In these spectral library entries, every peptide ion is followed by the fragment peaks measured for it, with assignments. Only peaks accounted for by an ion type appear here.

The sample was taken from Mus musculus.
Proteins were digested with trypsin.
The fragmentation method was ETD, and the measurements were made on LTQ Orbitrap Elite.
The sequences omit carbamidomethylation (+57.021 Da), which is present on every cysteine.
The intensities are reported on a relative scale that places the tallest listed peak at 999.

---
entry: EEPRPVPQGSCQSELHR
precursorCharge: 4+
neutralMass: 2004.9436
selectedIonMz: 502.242
MZ: [159.100,296.159,312.178,373.172,409.243,475.758,529.233,538.287,547.783,593.263,620.968,621.301,625.317,626.324,627.799,641.335,691.324,691.825,735.343,753.375,799.865,817.901,818.400,822.445,856.406,856.909,924.936,950.503,1007.523,1057.465,1058.465,1094.556,1382.644,1383.650]
ab: [892,453,112,593,806,146,329,506,726,463,338,464,521,737,635,206,412,780,514,661,768,571,676,443,297,362,999,365,560,170,211,426,268,275]
assignment: ["z1","z2","y2","c3","z3","c8(2+)","z9(2+)","z4","c10(2+)","z10(2+)","z16(3+)","z16(3+) isotope","z5","c5","c11(2+)","y5","z12(2+)","c12(2+)","c13(2+)","z6","c14(2+)","z14(2+)","z14(2+) isotope","c7","c15(2+)","c15(2+) isotope","c16(2+)","c8","c9","z9","z9+H","c10","c12","c12 isotope"]
Certainty: 0.99

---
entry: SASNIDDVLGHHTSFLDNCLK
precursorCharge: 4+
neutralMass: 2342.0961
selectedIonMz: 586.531
MZ: [131.093,176.102,244.177,263.134,518.252,605.289,609.785,632.307,632.808,678.315,682.831,720.318,726.347,746.366,799.883,812.899,819.388,856.419,870.411,893.433,913.933,970.958,980.452,989.488,1041.492,1041.996,1050.980,1081.509,1085.013,1085.518,1107.520,1126.546]
ab: [289,250,414,586,459,999,537,663,920,411,742,281,753,264,414,309,244,393,705,658,442,789,337,438,537,748,234,524,253,443,428,531]
assignment: ["z1","c2","z2","c3","z4","c6","z10(2+)","c12(2+)","c12(2+) isotope","z11(2+)","c13(2+)","c7","c14(2+)","z6","c15(2+)","z14(2+)","c8","c16(2+)","z15(2+)","z7","c17(2+)","c18(2+)","z8","c10","z18(2+)","z18(2+) isotope","c19(2+)","z9","z19(2+)","z19(2+) isotope","c20(2+)","c11"]
Certainty: 0.99